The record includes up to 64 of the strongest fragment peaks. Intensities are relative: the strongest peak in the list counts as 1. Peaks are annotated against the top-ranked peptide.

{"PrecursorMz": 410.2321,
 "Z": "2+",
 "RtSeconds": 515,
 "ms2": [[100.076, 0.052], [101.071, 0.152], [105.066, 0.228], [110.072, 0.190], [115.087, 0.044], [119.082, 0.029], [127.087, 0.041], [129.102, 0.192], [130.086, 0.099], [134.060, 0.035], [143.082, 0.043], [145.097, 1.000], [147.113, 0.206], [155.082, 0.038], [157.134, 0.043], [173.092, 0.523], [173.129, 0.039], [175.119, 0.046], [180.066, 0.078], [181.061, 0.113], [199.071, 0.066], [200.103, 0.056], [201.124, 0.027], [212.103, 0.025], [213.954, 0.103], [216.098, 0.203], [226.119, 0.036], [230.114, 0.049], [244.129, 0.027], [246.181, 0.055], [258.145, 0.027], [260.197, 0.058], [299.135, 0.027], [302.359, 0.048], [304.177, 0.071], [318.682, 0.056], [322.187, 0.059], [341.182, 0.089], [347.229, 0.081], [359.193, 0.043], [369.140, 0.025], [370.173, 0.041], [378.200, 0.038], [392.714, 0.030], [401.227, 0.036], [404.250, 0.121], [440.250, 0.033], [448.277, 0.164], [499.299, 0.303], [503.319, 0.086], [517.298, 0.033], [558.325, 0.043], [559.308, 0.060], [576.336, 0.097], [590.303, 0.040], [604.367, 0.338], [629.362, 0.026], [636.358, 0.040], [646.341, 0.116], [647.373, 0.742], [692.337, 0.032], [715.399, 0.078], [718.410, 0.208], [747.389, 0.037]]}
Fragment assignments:
- 101.07: immonium Q
- 115.09: internal AA-28
- 129.10: y1-18
- 130.09: y1-17
- 143.08: internal AA
- 145.10: a2
- 147.11: y1
- 155.08: b2-18
- 173.09: b2
- 173.13: internal SL-28
- 200.10: internal AQ
- 201.12: internal SL
- 212.10: internal QT-18
- 226.12: b3-18
- 230.11: internal QT
- 244.13: b3
- 260.20: y2
- 347.23: y3
- 401.23: parent-18^2
- 448.28: y4
- 558.33: y5-18
- 559.31: y5-17
- 576.34: y5
- 629.36: y6-18
- 647.37: y6
- 718.41: y7
Possible sequences: {"TAAQTSLK": "confident, 99%"}
Modifications: none | Formula: C34H62N10O13 | Monoisotopic mass: 818.4498 Da | Backbone bonds with an ion: 7 of 7 | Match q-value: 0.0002 | Observed mass: 818.450 Da | Residues whose order the peaks leave open: none

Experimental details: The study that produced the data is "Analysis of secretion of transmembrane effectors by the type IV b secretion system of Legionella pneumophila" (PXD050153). The sample is from Legionella pneumophila. The proteins underwent trypsin digestion. These are HCD spectra acquired on Q Exactive.